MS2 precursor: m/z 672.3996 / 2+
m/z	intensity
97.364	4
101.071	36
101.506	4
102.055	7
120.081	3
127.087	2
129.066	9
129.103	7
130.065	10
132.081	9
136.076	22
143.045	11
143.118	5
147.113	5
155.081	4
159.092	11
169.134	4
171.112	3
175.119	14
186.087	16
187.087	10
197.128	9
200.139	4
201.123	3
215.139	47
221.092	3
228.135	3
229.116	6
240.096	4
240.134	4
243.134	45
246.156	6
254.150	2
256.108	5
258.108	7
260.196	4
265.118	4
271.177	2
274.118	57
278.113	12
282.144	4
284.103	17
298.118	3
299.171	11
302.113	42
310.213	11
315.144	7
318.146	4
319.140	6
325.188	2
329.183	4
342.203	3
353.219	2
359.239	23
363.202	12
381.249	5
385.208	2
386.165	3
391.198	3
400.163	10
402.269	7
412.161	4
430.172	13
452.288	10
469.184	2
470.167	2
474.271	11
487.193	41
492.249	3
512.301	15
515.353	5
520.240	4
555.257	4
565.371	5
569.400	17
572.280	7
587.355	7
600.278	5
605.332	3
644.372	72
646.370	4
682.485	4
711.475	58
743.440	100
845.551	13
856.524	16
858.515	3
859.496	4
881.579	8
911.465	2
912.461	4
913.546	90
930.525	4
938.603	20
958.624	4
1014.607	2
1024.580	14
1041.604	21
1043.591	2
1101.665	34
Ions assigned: immonium E (102.055) | y1-H2O (129.103) | immonium Y (136.076) | y1 (147.113) | a2 (215.139) | GGI internal (228.135) | b2 (243.134) | y2 (260.196) | YGG internal (278.113) | IPV internal (310.213) | GGIP internal (325.188) | PVIA internal (381.249) | YGGI internal (391.198) | y4 (402.269) | PVIAA internal (452.288) | y5 (515.353) | b5 (520.240) | PVIAAL internal (565.371) | y7 (711.475) | y9 (881.579) | y10 (938.603) | y11 (1101.665)
Rank 1: IEYGGIPVIAALK, confident
Mods: none; Formula: C64H106N14O17; Theoretical neutral mass: 1342.7860 Da; Mass error: -1.0 ppm; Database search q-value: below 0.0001; Species: Paracoccus denitrificans; Measured neutral mass: 1342.785 Da; Order not shown by the fragments: I1-E2, P7-V8
Probable second peptide in the scan: DWQGIVGLDLAR, 2+, precursor 671.86. Ions: y1 (175.119) | y2 (246.156) | b2 (302.113) | y3 (359.239) | b3 (430.172) | b4 (487.193) | y5 (587.355) | b5 (600.278) | y6 (644.372) | y7 (743.440) | y8 (856.524) | y9 (913.546) | y10 (1041.604)

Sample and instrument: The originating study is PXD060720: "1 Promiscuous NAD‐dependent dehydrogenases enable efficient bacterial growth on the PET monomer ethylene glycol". Material from Paracoccus denitrificans SD1 was analysed. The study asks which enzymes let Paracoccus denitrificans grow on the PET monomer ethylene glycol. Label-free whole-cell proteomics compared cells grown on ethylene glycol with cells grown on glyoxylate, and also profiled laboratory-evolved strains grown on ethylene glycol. The proteins were cleaved with trypsin. Fragmentation: HCD; instrument: Orbitrap Exploris 480.